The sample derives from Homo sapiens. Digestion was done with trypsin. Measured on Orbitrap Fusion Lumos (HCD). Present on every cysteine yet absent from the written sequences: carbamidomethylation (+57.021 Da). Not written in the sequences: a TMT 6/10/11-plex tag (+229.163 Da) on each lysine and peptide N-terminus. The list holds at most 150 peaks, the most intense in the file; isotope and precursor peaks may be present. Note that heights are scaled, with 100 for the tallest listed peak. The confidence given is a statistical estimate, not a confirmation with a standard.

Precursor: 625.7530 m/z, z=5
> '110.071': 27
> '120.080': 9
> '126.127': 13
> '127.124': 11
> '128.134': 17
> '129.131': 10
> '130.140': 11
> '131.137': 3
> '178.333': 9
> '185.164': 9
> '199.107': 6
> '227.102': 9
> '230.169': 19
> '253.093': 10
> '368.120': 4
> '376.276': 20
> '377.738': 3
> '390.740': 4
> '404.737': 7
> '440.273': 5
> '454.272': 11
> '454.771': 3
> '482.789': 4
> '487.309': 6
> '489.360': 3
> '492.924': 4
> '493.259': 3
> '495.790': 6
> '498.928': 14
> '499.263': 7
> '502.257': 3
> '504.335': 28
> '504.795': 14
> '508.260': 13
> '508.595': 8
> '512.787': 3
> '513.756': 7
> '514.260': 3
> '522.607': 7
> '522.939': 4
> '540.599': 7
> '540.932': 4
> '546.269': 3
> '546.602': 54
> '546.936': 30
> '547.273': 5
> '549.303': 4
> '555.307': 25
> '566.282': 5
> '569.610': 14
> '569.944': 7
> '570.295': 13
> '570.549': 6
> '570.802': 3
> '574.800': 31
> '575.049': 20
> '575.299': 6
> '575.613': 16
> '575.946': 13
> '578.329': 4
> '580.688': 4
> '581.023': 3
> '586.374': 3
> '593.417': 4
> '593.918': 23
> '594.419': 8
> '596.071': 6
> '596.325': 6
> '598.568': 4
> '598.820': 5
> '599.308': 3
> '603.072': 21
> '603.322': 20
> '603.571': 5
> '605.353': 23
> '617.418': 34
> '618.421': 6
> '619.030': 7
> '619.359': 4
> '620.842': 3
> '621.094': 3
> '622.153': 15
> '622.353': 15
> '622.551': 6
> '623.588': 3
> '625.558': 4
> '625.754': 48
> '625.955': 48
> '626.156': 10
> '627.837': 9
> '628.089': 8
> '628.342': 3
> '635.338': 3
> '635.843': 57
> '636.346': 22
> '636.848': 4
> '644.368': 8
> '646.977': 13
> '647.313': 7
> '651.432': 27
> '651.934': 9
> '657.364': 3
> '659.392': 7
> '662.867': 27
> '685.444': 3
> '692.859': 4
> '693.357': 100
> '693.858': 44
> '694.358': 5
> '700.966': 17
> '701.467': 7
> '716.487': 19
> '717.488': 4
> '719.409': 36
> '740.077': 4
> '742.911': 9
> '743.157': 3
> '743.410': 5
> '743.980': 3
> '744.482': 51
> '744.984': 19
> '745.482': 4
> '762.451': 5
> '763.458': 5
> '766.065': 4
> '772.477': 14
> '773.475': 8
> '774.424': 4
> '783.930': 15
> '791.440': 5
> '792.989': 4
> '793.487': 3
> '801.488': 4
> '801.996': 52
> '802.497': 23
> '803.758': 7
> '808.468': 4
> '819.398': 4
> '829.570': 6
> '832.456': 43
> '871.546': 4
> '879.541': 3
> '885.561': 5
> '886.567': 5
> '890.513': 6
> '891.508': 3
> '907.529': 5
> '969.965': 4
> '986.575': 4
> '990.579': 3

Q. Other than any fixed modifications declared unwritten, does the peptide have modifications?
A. No modification to report.

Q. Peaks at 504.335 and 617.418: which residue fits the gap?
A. They sit 113.083 apart, and that matches leucine or isoleucine (L/I) (residue mass 113.084).

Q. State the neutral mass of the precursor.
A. Take the m/z, subtract 1.00728, multiply what remains by 5, and you get 3123.729 Da.

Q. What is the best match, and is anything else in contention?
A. RGFAFVTFDDHDSVDKIVIQK
Posterior probability: 0.99
Next best: n/a

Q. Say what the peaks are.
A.
| m/z | ion |
|---|---|
| 110.071 | H immonium |
| 120.080 | F immonium |
| 126.127 | reporter ion |
| 127.124 | reporter ion |
| 128.134 | reporter ion |
| 129.131 | reporter ion |
| 130.140 | reporter ion |
| 131.137 | reporter ion |
| 230.169 | cleaved tag |
| 253.093 | int(DH) |
| 368.120 | int(DDH) |
| 376.276 | y1 |
| 404.737 | b5++ |
| 454.272 | b6++ |
| 454.771 | b6++ iso1 |
| 487.309 | y2-NH3 |
| 495.790 | b7-H2O++ |
| 504.335 | y2 |
| 504.795 | b7++ |
| 508.260 | b11+++ |
| 508.595 | b11+++ iso1 |
| 546.602 | b12+++ |
| 546.936 | b12+++ iso1 |
| 547.273 | b12+++ iso2 |
| 575.613 | b13+++ |
| 575.946 | b13+++ iso1 |
| 578.329 | b8++ |
| 580.688 | y11+++ |
| 581.023 | y11+++ iso1 |
| 586.374 | int(DKI) |
| 593.918 | y6++ |
| 594.419 | y6++ iso1 |
| 617.418 | y3 |
| 618.421 | y3 iso1 |
| 619.030 | y12+++ |
| 619.359 | y12+++ iso1 |
| 622.153 | p-H2O^5 |
| 622.353 | p-NH3^5 |
| 622.551 | p-NH3^5 iso1 |
| 625.754 | p^5 |
| 625.955 | p^5 iso1 |
| 626.156 | p^5 iso2 |
| 635.843 | b9++ |
| 636.346 | b9++ iso1 |
| 636.848 | b9++ iso2 |
| 644.368 | b4-NH3 |
| 646.977 | b15+++ |
| 647.313 | b15+++ iso1 |
| 651.432 | y7++ |
| 651.934 | y7++ iso1 |
| 657.364 | y13+++ |
| 659.392 | int(SVDK) |
| 685.444 | int(VDKI) |
| 693.357 | b10++ |
| 693.858 | b10++ iso1 |
| 694.358 | b10++ iso2 |
| 700.966 | y8++ |
| 701.467 | y8++ iso1 |
| 716.487 | y4 |
| 717.488 | y4 iso1 |
| 740.077 | y15+++ |
| 744.482 | y9++ |
| 744.984 | y9++ iso1 |
| 745.482 | y9++ iso2 |
| 766.065 | b16+++ |
| 791.440 | b5-NH3 |
| 792.989 | y10-H2O++ |
| 793.487 | y10-H2O++ iso1 |
| 801.996 | y10++ |
| 802.497 | y10++ iso1 |
| 803.758 | b17+++ |
| 808.468 | b5 |
| 819.398 | b12++ |
| 829.570 | y5 |
| 879.541 | a6 |
| 890.513 | b6-NH3 |
| 891.508 | b6-NH3 iso1 |
| 907.529 | b6 |
| 969.965 | b15++ |
| 990.579 | b7-H2O |

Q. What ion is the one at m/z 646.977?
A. The peak at m/z 646.977 comes from b15+++, that is, the first 15 residues (RGFAFVTFDDHDSVD), charge 3+.